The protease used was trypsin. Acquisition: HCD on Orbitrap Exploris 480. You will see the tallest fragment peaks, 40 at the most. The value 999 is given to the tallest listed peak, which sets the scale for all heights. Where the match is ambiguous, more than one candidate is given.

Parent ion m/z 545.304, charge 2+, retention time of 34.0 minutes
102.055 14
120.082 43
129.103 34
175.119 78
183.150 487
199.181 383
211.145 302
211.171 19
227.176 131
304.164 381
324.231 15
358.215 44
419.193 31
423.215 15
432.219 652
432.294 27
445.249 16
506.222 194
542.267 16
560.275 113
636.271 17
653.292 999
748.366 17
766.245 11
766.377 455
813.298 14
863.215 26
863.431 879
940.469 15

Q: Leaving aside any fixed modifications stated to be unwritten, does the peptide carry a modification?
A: No.

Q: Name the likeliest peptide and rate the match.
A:
1. LLPLFSDER, 99%

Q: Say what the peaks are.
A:
175.12	y1
304.16	y2
419.19	y3
506.22	y4
653.29	y5
766.38	y6
863.43	y7
432.22	y7++
227.18	b2
324.23	b3
636.27	y5-NH3
748.37	y6-H2O
423.22	y7-H2O++
199.18	a2
183.15	int(LP-CO)
211.15	int(LP)
358.22	int(PLF)
445.25	int(PLFS)
560.28	int(PLFSD)
102.06	imm(E)
120.08	imm(F)

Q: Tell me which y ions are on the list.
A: y1, y2, y3, y4, y5, y6 and y7.

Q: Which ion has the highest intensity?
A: Peak m/z 653.292 -> y5: the last 5 residues (FSDER), charge 1+.

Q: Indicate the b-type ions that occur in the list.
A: b2 and b3.

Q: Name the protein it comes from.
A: histidine kinase (C3Y92_04825, A0A4P6HHK2, Solidesulfovibrio carbinolicus), residues 5 to 13.